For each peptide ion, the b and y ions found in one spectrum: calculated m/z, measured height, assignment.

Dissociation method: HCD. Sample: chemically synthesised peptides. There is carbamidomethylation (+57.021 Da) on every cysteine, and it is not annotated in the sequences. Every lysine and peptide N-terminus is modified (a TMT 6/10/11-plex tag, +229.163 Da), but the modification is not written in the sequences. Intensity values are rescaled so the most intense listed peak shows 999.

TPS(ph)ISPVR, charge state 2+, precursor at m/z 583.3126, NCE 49
175.12: 999 <y1>;
274.19: 30 <y2>;
331.22: 739 <b1>;
371.24: 240 <y3>;
458.27: 90 <y4>;
571.36: 60 <y5>

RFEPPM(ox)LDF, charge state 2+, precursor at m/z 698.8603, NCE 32
166.09: 159 <y1>;
281.11: 159 <y2>;
380.22: 116 <b4^2>;
386.27: 87 <b1>;
428.75: 203 <b5^2>;
502.27: 420 <b6^2>;
533.34: 72 <b2>;
558.81: 145 <b7^2>;
616.32: 984 <b8^2>;
638.29: 29 <y5>;
662.38: 999 <b3>;
735.34: 362 <y6>;
759.44: 72 <b4>;
1003.52: 130 <b6>;
1231.63: 43 <b8>

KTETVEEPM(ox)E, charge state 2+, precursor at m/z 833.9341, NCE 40
148.06: 50 <y1>;
295.10: 579 <y2>;
392.15: 999 <y3>;
509.32: 410 <b5^2>;
573.84: 879 <b6^2>;
587.43: 310 <b1>;
638.36: 609 <b7^2>;
686.89: 200 <b8^2>;
688.48: 80 <b2>;
817.52: 250 <b3>;
918.57: 320 <b4>;
1017.63: 250 <b5>;
1146.68: 320 <b6>;
1275.72: 210 <b7>

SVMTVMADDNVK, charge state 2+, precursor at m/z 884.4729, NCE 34
317.20: 899 <b1>;
376.28: 999 <y1>;
416.27: 729 <b2>;
475.34: 210 <y2>;
547.31: 689 <b3>;
589.39: 569 <y3>;
648.36: 799 <b4>;
704.41: 370 <y4>;
747.43: 549 <b5>;
819.44: 180 <y5>;
878.47: 280 <b6>;
890.48: 260 <y6>;
949.50: 130 <b7>;
1021.52: 350 <y7>;
1064.53: 240 <b8>;
1120.59: 140 <y8>;
1179.56: 220 <b9>;
1221.63: 150 <y9>;
1293.60: 130 <b10>;
1352.68: 150 <y10>;
1392.67: 90 <b11>;
1451.74: 40 <y11>

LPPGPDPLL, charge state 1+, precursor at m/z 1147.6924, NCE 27
343.25: 60 <b1>;
440.31: 30 <b2>;
594.38: 30 <b4>;
611.34: 10 <y6>;
708.39: 30 <y7>;
805.45: 999 <y8>;
806.46: 260 <b6>;
1016.60: 30 <b8>

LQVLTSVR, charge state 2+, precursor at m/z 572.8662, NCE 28
175.12: 999 <y1>;
274.19: 70 <y2>;
343.25: 440 <b1>;
361.22: 40 <y3>;
462.27: 80 <y4>;
471.31: 230 <b2>;
570.38: 310 <b3>;
575.35: 160 <y5>;
674.42: 150 <y6>;
683.47: 260 <b4>;
784.51: 190 <b5>;
802.48: 400 <y7>;
871.55: 220 <b6>;
970.61: 140 <b7>